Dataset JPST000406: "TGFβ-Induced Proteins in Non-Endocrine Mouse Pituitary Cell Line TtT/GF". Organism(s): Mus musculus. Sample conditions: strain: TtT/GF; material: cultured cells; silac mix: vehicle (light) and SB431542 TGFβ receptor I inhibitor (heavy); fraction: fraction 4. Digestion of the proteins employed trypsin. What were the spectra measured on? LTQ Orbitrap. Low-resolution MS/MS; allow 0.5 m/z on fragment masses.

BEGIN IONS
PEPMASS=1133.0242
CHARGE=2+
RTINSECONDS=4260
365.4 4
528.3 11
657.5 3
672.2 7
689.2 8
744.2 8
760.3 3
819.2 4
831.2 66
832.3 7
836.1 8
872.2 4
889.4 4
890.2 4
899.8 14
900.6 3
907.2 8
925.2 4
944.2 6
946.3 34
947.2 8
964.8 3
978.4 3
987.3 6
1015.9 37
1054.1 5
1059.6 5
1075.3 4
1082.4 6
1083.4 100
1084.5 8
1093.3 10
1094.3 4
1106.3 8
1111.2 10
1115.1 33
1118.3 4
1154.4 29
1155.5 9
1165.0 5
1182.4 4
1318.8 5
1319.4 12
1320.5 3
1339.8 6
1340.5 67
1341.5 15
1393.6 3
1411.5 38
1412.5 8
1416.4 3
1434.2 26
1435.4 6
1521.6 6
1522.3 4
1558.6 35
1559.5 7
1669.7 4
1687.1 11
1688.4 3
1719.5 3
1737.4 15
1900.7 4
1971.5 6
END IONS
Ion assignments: y4 = 528.3, y6 = 744.2, y7 = 831.2, y8 = 946.3, y9 = 1083.4, y10 = 1154.4, y11 = 1340.5, y12 = 1411.5, y13 = 1558.6, y17(2+) = 987.3, y18(2+) = 1015.9, b9 = 925.2, b10 = 1111.2, b11 = 1182.4, b12 = 1319.4, b14 = 1521.6, b16 = 1737.4, b17 = 1900.7, b18 = 1971.5, y12-H2O = 1393.6, y14-H2O = 1669.7, y17-H2O(2+) = 978.4, b7-H2O = 689.2, b8-H2O = 836.1, b9-H2O = 907.2, b10-H2O = 1093.3, b13-H2O = 1416.4, b16-H2O = 1719.5, y15-H2O(2+) or y15-NH3(2+) = 899.8, y7 M+1 = 832.3, y8 M+1 = 947.2, y9 M+1 = 1084.5, y10 M+1 = 1155.5, b12 M+1 = 1320.5, y11 M+1 = 1341.5, y12 M+1 = 1412.5, y13 M+1 = 1559.5
Possible peptides:
  SFGSAQEFAWAHDSSEYAIR[Label:13C(6)] (near certain)
Modifications: a heavy SILAC label on R20
Formula: C95[13C]6H139N27O33
Theoretical neutral mass: 2264.0230 Da
Precursor mass error: +4.8 ppm
Protein match: Coatomer subunit beta' (Copb2, O55029)
Location: 387-406
Species: Mus musculus
Observed mass: 2264.034 Da
Residues whose order the peaks leave open: S1-F2, S4-E7, S15-E16, I19-R20